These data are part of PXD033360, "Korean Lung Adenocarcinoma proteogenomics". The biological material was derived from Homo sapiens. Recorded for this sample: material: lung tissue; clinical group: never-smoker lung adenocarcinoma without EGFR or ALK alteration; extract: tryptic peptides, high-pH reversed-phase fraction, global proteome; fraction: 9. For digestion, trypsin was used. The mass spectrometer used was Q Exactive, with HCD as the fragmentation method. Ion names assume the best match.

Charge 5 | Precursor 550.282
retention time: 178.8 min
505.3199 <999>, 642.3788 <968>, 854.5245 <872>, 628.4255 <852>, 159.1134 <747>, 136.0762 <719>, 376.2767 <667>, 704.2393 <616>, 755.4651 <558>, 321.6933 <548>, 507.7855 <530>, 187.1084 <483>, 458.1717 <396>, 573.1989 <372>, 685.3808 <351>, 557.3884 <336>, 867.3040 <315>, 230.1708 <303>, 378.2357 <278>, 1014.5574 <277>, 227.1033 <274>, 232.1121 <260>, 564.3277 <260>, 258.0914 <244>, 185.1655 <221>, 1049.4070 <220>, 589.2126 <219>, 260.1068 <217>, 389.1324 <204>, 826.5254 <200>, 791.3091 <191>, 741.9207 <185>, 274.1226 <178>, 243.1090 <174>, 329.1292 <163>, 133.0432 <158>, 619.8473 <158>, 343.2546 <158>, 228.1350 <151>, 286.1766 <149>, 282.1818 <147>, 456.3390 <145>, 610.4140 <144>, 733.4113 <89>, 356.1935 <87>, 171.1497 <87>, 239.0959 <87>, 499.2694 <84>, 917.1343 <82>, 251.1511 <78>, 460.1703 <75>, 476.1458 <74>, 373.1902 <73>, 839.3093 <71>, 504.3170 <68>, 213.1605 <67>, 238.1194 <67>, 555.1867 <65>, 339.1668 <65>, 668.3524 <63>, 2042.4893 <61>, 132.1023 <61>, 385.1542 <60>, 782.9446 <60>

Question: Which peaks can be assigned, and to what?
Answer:
376.2767  y1 +K(+229.16)
505.3199  y2 +E
642.3788  y3 +H
321.6933  y3++
755.4651  y4 +L
378.2357  y4++
854.5245  y5 +V
1014.5574  y6 +C(+57.02)
507.7855  y6++
564.3277  y7++ +L
685.3808  y9++ +NQ
741.9207  y10++ +L
389.1324  b3 +MPC(+57.02)
460.1703  b4 +A
589.2126  b5 +E
704.2393  b6 +D
867.3040  b7 +Y
499.2694  y6-NH3++
619.8473  y8-NH3++
733.4113  y10-NH3++
782.9446  y11-NH3++
1049.4070  b9-H2O
839.3093  a7
159.1134  int(SV-CO)
185.1655  int(VL-CO)
187.1084  int(SV)
213.1605  int(VL)
228.1350  int(LN)
232.1121  int(C(+57.02)V-CO)
243.1090  int(NQ)
251.1511  int(LH)
258.0914  int(PC(+57.02))
260.1068  int(C(+57.02)V)
274.1226  int(LC(+57.02))
286.1766  int(SVV)
329.1292  int(PC(+57.02)A)
356.1935  int(LNQ)
373.1902  int(LC(+57.02)V)
458.1717  int(PC(+57.02)AE)
476.1458  int(C(+57.02)AED)
573.1989  int(PC(+57.02)AED)
133.0432  immonium C(cam)
136.0762  immonium Y
230.1708  tag ion

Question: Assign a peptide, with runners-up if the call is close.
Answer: MPC(+57.02)AEDYLSVVLNQLC(+57.02)VLHEK(+229.16)
Confidence: almost certain, 99%

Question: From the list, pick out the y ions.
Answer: y1, y2, y3, y4, y5, y6, y7, y9 and y10.

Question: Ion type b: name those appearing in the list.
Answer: b3, b4, b5, b6 and b7.